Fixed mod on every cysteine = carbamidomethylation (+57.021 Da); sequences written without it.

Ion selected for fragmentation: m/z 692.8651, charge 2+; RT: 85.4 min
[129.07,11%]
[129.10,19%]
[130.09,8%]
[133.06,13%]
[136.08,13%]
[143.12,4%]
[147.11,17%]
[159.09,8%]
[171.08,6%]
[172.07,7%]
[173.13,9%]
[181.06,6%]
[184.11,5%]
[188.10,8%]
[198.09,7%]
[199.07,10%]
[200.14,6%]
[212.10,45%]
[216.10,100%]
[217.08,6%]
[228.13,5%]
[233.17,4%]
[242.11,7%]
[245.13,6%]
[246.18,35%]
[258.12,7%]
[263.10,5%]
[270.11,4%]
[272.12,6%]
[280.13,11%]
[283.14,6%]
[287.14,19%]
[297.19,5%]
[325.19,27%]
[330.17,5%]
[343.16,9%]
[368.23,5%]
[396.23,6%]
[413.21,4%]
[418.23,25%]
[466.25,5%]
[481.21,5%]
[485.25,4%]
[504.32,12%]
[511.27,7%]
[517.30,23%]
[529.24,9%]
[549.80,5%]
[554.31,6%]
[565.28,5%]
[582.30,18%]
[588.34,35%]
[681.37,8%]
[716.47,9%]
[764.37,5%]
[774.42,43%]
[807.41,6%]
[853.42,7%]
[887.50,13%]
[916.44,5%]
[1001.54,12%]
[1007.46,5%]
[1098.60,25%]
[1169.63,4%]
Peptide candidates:
1. TNAPNIWAVGDVK 99%
Mods: none
Monoisotopic mass: 1383.7147 Da
Precursor mass error: +0.7 ppm
Explained intensity: 74%
Cleavages seen: 10 of 12
Species: Fusobacterium nucleatum
Precursor neutral mass: 1383.716 Da
Order not shown by the fragments: T1-N2, G10-D11
Ion assignments: 147.11 [y1 +K], 246.18 [y2 +V], 418.23 [y4 +GD], 517.30 [y5 +V], 588.34 [y6 +A], 774.42 [y7 +W], 887.50 [y8 +I], 1001.54 [y9 +N], 1098.60 [y10 +P], 549.80 [y10++], 1169.63 [y11 +A], 216.10 [b2 +TN], 287.14 [b3 +A], 129.10 [y1-H2O], 130.09 [y1-NH3], 198.09 [b2-H2O], 199.07 [b2-NH3], 270.11 [b3-NH3], 481.21 [b5-NH3], 188.10 [a2], 184.11 [int PN-CO], 200.14 [int NI-CO], 212.10 [int PN], 228.13 [int NI], 258.12 [int WA], 272.12 [int VGD], 283.14 [int NAP], 325.19 [int PNI], 343.16 [int AVGD], 396.23 [int APNI], 485.25 [int NIWA], 511.27 [int PNIW], 582.30 [int PNIWA], 681.37 [int PNIWAV], 159.09 [immonium W]

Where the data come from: Sample: Fusobacterium nucleatum subsp. nucleatum ATCC 23726. The sample: strain: ATCC 23726; material: cells; genome: NZ_CP028109.1. The protease used was trypsin. Instrument = Orbitrap Fusion; fragmentation = HCD.